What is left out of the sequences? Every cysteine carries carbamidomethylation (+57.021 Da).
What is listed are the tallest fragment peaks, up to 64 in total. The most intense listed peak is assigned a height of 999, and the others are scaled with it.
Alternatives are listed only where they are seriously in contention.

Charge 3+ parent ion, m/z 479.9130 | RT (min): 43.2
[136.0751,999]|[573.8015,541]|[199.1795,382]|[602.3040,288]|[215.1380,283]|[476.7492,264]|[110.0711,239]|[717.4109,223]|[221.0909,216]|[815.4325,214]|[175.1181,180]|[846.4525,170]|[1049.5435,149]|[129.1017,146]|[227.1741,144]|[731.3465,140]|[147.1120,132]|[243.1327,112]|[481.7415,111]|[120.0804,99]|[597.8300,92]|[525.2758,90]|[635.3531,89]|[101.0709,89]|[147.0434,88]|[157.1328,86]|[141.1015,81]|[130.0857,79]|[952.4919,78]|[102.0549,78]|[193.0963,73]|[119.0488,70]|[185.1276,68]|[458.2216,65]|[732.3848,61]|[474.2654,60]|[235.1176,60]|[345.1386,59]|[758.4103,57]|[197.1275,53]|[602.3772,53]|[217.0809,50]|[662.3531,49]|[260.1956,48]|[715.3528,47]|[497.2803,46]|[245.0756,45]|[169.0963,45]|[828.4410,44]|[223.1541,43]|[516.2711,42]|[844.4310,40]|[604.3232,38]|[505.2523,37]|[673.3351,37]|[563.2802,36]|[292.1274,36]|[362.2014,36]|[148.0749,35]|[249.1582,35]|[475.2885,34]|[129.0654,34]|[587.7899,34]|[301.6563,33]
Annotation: internal-GA-CO at 101.0709 | immonium E at 102.0549 | immonium H at 110.0711 | internal-GA at 129.0654 | immonium Y at 136.0751 | internal-AP-CO at 141.1015 | internal-AP at 169.0963 | y1 at 175.1181 | a2 at 193.0963 | internal-LE-CO at 215.1380 | b2 at 221.0909 | internal-PH at 235.1176 | internal-LE at 243.1327 | b3 at 292.1274 | y4 at 474.2654 | y10++ at 476.7492 | y11-H2O++ at 516.2711 | y11++ at 525.2758 | y12++ at 573.8015 | y8 at 758.4103 | y9 at 815.4325 | y10 at 952.4919 | y11 at 1049.5435
Peptide call: YGAPPHGGGGIGLER
Confidence: 99%
Modified residues: none
Elemental formula: C63H96N20O19
Bonds covered: 8 of 14
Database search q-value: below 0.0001
Species: Sparus aurata
Order not fixed by the main ion series: Y1-G2, G8-I11, G12-E14

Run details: The sample is from Sparus aurata. Sample conditions: material: skin mucus; treatment: hypoxia. The enzyme used for digestion was trypsin. Acquisition was done on Q Exactive.